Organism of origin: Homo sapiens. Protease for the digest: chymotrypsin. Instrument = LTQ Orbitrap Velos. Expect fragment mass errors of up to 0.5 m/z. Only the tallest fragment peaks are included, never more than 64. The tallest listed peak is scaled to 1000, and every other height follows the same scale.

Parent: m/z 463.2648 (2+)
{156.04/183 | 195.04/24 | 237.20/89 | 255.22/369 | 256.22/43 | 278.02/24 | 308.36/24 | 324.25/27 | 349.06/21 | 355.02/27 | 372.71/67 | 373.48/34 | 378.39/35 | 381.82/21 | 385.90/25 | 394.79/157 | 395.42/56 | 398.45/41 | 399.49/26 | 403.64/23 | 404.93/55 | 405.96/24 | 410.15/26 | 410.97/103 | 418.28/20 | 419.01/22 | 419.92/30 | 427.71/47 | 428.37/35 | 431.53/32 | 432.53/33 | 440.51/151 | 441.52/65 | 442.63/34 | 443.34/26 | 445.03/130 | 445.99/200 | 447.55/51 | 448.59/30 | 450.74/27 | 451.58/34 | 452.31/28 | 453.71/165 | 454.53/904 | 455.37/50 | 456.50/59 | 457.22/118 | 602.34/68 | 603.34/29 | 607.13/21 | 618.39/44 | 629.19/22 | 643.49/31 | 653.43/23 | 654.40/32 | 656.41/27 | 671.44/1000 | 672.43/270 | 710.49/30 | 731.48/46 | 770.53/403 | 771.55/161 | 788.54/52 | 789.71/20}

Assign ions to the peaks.
y1+ +H = 156.04, y2+ +V = 255.22, y4+ +SD = 457.22, y6+ +KA = 656.41, b6+ = 671.44, b7+ +V = 770.53, y2-H2O+ = 237.20, b4-NH3+ = 452.31, b6-H2O+ = 653.43, b6-NH3+ = 654.40, p-H2O++ = 454.53, b6+ M+1 = 672.43, b7+ M+1 = 771.55

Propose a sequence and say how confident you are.
IRKASDVH
Chance of being right: 99%

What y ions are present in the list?
y1, y2, y4 and y6.

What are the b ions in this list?
b6 and b7.

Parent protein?
Pyruvate kinase PKM (PKM, P14618), residues 245 to 252.

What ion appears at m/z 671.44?
m/z 671.44 represents b6+, namely the first 6 residues (IRKASD), charge 1+.